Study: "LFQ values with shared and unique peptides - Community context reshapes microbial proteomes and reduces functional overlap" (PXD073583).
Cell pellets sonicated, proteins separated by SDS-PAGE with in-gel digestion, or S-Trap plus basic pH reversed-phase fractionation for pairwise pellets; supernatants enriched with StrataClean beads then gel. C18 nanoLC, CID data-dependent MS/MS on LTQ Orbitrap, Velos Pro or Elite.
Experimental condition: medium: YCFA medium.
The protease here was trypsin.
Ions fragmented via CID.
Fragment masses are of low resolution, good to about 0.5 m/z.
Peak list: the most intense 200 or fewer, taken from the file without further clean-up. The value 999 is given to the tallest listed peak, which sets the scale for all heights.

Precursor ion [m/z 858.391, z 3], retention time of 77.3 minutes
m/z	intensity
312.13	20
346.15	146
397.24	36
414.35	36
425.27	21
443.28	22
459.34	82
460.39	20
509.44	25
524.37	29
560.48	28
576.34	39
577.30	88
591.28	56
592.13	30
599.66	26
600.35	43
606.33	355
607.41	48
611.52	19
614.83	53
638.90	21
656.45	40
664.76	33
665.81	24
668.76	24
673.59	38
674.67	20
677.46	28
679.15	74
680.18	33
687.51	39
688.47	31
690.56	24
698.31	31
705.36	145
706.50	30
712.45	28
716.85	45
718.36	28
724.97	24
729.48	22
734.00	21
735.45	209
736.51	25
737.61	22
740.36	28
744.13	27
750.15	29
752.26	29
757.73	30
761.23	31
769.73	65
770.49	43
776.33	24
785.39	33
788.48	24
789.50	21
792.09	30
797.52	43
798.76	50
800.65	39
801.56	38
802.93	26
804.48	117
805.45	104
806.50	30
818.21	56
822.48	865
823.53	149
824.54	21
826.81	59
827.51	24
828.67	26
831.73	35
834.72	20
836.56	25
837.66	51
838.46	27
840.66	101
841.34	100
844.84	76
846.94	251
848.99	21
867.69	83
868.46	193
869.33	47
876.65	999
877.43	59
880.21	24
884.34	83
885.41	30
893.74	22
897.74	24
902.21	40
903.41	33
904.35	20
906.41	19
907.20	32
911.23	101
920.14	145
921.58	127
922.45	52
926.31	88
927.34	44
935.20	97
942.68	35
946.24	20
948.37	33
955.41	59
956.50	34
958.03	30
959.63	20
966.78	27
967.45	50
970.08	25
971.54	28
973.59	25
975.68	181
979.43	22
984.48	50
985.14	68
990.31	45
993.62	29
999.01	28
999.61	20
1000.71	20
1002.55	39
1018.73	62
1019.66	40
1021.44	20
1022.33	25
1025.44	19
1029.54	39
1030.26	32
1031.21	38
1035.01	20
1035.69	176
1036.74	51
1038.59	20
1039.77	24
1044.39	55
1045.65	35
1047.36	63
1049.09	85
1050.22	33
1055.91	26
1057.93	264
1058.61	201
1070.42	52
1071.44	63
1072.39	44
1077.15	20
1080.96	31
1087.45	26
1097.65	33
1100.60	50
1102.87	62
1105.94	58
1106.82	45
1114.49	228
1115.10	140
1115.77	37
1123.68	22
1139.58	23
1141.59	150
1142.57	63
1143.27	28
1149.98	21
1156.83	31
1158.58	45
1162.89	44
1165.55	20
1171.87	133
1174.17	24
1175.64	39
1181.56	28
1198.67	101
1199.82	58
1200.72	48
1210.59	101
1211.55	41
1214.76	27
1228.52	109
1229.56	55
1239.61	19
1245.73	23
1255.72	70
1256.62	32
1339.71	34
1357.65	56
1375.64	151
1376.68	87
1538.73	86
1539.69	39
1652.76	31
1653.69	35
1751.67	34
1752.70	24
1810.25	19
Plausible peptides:
1) VGEQYQYSDASFYNVSEFLNGR (99%)
Modifications: none
Elemental formula: C115H161N29O39
Intensity explained: 52%
Cleavages seen: 17 of 21
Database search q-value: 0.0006
Source protein: GDSL-like Lipase/Acylhydrolase (SAMN02745229_02877, A0A1M6A4P7)
Organism: Butyrivibrio fibrisolvens
Order taken from the database: V1-Q4, G21-R22
Peak labels: 876.65 [b15^2], 822.48 [y7], 606.33 [y5], 1057.93 [b18^2], 1114.49 [b19^2], 735.45 [y6], 868.46 [b7], 975.68 [b17-H2O^2], 1035.69 [y9], 1375.64 [b12], 1141.59 [b10], 823.53 [y7 M+1], 346.15 [y3], 705.36 [b6], 920.14 [b16^2], 1171.87 [b20^2], 921.58 [y8], 804.48 [y7-H2O], 1228.52 [b11], 1210.59 [b11-H2O], 911.23 [b16-H2O^2], 1198.67 [y10], 935.20 [y16^2], 577.30 [b5], 1376.68 [b12 M+1], 1538.73 [b13], 1049.09 [b18-H2O^2], 867.69 [b15-H2O^2], 459.34 [y4], 1142.57 [b10 M+1], 955.41 [b8], 1199.82 [y10 M+1], 1229.56 [b11 M+1], 922.45 [y8 M+1], 1070.42 [b9], 1036.74 [y9 M+1], 607.41 [y5 M+1], 869.33 [b7 M+1], 1539.69 [b13 M+1], 414.35 [b4], 1653.69 [b14 M+1], 956.50 [b8 M+1], 1652.76 [b14], 706.50 [b6 M+1], 736.51 [y6 M+1], 460.39 [y4 M+1]